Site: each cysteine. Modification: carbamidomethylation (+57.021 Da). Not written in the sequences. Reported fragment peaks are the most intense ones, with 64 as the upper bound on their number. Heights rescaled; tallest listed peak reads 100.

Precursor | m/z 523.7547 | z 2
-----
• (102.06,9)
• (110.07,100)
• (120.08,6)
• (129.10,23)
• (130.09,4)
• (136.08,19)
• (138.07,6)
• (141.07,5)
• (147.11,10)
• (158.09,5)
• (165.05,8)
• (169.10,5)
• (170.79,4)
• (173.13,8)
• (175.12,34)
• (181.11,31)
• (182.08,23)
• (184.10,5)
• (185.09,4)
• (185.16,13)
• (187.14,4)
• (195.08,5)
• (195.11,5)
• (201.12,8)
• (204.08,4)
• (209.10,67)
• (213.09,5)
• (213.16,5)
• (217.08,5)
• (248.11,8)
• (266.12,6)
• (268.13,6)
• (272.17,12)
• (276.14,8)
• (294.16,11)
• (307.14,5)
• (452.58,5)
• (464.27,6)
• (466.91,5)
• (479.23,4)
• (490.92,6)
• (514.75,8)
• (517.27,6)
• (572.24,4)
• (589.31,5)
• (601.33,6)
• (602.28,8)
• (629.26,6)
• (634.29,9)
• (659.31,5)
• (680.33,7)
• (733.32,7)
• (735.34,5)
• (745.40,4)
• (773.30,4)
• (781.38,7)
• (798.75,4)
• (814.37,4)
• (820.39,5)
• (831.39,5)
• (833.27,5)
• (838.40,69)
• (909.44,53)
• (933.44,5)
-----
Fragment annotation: 175.12 -> y1+ +R, 517.27 -> y5+, 680.33 -> y6+ +Y, 781.38 -> y7+ +T, 838.40 -> y8+ +G, 909.44 -> y9+ +A, 209.10 -> b2+ +HA, 266.12 -> b3+ +G, 158.09 -> y1-NH3+, 820.39 -> y8-H2O+, 248.11 -> b3-H2O+, 181.11 -> a2+, 514.75 -> parent-H2O++, 110.07 -> Imm-H, 136.08 -> Imm-Y
Match: HAGTYGLGDR (99%)
Elemental formula: C44H67N15O15; Theoretical neutral mass: 1045.4941 Da; Precursor mass error: +0.7 ppm; Explained intensity: 56%; Species: Homo sapiens; Residues the ladder does not order: G6-D9

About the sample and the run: The sample under study is from Homo sapiens. Sample details: material: brain; extract: sarkosyl-insoluble fraction; clinical group: Parkinson's disease; method: label-free LC-MS/MS, Q Exactive Plus. The peptides come from proteins digested with trypsin. Dissociation method: HCD.